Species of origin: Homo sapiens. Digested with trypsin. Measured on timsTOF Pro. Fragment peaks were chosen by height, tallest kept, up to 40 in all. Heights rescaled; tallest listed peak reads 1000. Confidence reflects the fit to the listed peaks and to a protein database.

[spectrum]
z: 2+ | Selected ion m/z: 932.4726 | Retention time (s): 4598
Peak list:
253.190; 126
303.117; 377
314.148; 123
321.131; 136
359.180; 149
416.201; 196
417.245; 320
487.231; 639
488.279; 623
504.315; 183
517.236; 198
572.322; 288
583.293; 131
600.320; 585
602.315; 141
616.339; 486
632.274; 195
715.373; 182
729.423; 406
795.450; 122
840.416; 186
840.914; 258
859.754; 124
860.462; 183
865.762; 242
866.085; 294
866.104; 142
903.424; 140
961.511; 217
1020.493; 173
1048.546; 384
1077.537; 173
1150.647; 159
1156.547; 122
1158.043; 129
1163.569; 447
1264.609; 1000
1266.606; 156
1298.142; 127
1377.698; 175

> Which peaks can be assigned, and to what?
{"417.245": "y3", "488.279": "y4", "616.339": "y5", "729.423": "y6", "860.462": "y7", "961.511": "y8", "1048.546": "y9", "1163.569": "y10", "1264.609": "y11", "1377.698": "y12", "840.416": "y14^2", "359.180": "b3", "487.231": "b4", "600.320": "b5", "903.424": "b8", "583.293": "b5-NH3", "572.322": "a5", "840.914": "y14^2 13C"}

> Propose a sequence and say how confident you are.
ALC[Propionamide]QITDSTMLQAIER
Probability correct: 0.99

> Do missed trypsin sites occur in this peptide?
None were missed.